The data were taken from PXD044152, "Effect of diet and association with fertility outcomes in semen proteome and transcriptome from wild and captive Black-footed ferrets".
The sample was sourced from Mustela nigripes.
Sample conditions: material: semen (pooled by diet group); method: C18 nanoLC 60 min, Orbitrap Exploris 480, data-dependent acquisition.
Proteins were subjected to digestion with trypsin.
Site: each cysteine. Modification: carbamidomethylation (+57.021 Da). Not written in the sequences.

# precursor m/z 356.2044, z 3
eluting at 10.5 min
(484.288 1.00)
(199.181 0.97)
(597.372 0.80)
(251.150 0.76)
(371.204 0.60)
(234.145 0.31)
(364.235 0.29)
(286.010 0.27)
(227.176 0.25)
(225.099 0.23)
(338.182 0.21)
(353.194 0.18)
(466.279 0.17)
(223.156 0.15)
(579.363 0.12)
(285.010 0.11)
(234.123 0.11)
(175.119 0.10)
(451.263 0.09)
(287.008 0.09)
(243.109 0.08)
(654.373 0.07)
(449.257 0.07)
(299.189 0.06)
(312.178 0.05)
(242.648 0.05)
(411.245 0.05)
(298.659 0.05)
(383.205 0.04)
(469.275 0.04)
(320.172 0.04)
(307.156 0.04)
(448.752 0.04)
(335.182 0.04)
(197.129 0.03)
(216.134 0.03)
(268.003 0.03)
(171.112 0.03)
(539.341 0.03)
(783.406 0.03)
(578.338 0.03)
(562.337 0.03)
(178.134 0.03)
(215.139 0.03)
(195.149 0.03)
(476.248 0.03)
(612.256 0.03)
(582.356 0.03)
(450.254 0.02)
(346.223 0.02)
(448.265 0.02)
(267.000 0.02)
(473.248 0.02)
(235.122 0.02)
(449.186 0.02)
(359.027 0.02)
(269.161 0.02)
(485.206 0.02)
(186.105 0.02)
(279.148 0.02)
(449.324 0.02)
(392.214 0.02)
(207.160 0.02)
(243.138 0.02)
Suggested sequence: GLLEDKVHR, probability 90%
Modified residues: none; Explained intensity: 6%; Backbone bonds with an ion: 7 of 8; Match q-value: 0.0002; Observed mass: 1065.591 Da; Order not fixed by the main ion series: G1-L2
What each peak is: 175.119: y1, 312.178: y2, 411.245: y3, 539.341: y4, 654.373: y5, 783.406: y6, 392.214: y6++, 448.752: y7++, 171.112: b2, 383.205: y6-H2O++, 320.172: b6-NH3++